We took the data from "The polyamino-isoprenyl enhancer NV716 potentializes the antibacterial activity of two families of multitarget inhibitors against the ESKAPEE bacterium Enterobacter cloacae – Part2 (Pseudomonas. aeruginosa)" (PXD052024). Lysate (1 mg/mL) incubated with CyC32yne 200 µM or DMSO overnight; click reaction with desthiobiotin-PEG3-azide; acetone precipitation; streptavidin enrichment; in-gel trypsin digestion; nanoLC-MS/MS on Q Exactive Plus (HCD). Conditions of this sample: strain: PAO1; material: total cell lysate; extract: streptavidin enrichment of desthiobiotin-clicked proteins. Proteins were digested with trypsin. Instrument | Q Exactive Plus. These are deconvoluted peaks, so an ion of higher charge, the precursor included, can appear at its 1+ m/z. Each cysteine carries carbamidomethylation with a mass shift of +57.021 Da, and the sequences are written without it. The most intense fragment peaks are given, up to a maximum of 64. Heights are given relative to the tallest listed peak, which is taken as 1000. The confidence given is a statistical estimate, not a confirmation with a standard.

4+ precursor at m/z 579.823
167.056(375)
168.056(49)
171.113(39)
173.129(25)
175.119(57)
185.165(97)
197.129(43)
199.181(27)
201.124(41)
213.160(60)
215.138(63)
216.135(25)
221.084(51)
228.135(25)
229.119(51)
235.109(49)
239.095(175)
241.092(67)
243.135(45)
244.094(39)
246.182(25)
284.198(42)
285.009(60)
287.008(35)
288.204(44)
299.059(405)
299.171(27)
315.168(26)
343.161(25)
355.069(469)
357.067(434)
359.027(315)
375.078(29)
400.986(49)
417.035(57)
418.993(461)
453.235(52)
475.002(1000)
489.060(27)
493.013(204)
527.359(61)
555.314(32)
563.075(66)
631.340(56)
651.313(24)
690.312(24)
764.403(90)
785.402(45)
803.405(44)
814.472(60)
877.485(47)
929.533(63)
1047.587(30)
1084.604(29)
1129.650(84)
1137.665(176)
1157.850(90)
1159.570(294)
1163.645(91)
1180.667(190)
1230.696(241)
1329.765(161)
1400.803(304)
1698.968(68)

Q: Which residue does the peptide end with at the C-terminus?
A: Lysine, i.e. K.

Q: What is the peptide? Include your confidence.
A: ELIDFAGGIAVTSLGHAHPALVK [secure, 99%]

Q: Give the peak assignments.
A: 1400.803 y_14; 1230.696 y_12; 1329.765 y_13; 1129.650 y_11; 1698.968 y_18; 215.138 a_2; 929.533 y_9; 527.359 y_5; 814.472 y_17²⁺; 453.235 b_4-H2O; 243.135 b_2; 246.182 y_2

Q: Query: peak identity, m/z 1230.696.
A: The peak at m/z 1230.696 comes from y_12, that is, the last 12 residues (TSLGHAHPALVK), charge 1+.

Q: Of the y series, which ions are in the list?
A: y2, y5, y9, y11, y12, y13, y14, y17 and y18.

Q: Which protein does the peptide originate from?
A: Succinylornithine transaminase/acetylornithine aminotransferase (aruC, O30508), residues 43 to 65.